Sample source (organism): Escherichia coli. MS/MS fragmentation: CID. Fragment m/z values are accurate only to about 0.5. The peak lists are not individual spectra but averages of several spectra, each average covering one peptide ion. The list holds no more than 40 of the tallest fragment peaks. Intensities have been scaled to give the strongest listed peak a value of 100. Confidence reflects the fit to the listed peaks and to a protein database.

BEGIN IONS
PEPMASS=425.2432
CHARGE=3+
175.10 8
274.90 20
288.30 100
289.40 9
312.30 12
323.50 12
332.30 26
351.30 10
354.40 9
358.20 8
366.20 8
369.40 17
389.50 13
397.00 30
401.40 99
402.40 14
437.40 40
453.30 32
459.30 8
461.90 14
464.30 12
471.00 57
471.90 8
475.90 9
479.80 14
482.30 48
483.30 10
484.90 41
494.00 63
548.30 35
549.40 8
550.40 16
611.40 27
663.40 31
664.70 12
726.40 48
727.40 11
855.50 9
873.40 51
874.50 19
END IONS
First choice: GPTLLEDFILR [99%]
Modified residues: none
Theoretical neutral mass: 1272.7078 Da
Matched intensity: 81%
Fragment annotation: 288.30 is y(2); 401.40 is y(3); 494.00 is b(9)^2; 873.40 is b(8); 726.40 is b(7); 482.30 is b(5); 484.90 is b(9)-H2O^2; 437.40 is b(8)^2; 548.30 is y(4); 453.30 is y(7)^2; 663.40 is y(5); 397.00 is y(6)^2; 611.40 is b(6); 332.30 is y(5)^2; 274.90 is y(4)^2; 874.50 is b(8) 13C; 369.40 is b(4); 550.40 is b(10)^2; 402.40 is y(3) 13C; 464.30 is b(5)-H2O; 727.40 is b(7) 13C; 483.30 is b(5) 13C; 351.30 is b(4)-H2O; 855.50 is b(8)-H2O; 175.10 is y(1); 549.40 is y(4) 13C